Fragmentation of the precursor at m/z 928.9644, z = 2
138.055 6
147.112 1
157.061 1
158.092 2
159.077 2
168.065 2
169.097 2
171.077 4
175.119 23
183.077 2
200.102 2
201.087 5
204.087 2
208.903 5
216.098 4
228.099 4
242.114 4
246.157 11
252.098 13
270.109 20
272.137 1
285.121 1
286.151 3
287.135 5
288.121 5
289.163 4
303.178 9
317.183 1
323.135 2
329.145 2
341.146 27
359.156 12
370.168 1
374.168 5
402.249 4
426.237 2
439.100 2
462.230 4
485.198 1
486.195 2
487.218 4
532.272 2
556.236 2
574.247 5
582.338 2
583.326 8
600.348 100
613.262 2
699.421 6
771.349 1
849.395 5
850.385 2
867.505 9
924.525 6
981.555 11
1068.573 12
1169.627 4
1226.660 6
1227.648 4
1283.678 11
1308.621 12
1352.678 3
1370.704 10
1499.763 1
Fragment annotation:
ion	m/z
y_1	175.119
y_2	303.178
y_3	402.249
y_5	600.348
y_6	699.421
y_8	867.505
y_9	924.525
y_10	981.555
y_11	1068.573
y_12	1169.627
y_13	1226.660
y_14	1283.678
y_15	1370.704
b_2	201.087
b_3	288.121
b_4	359.156
b_5	487.218
b_6	574.247
y_1-17	158.092
y_2-17	286.151
y_5-18	582.338
y_5-17	583.326
y_15-18	1352.678
b_2-18	183.077
b_3-18	270.109
b_4-18	341.146
b_6-18	556.236
b_7-18	613.262
internal-SA	159.077
internal-PA	169.097
internal-AQ	200.102
internal-QS	216.098
internal-SAQ	287.135
internal-SSAQ	374.168
internal-PTVQ	426.237
Best candidate: (ac)-ASSAQSGGTSGGPAVPTVQR (confidence 99%)
Calculated monoisotopic mass: 1855.9024 Da | Precursor mass error: +6.4 ppm | Source protein: Staphylococcal nuclease domain-containing protein (SND1, A0ABI7WSD9) | Position in protein: 2-21 | Organism: Felis catus | Neutral mass: 1855.914 Da

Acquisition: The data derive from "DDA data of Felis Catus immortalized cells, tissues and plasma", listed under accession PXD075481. Sample: Felis catus. Sample details: material: brain tissue; health: healthy. The digesting enzyme was trypsin. The measurements used Q Exactive HF as the mass spectrometer and HCD for fragmentation.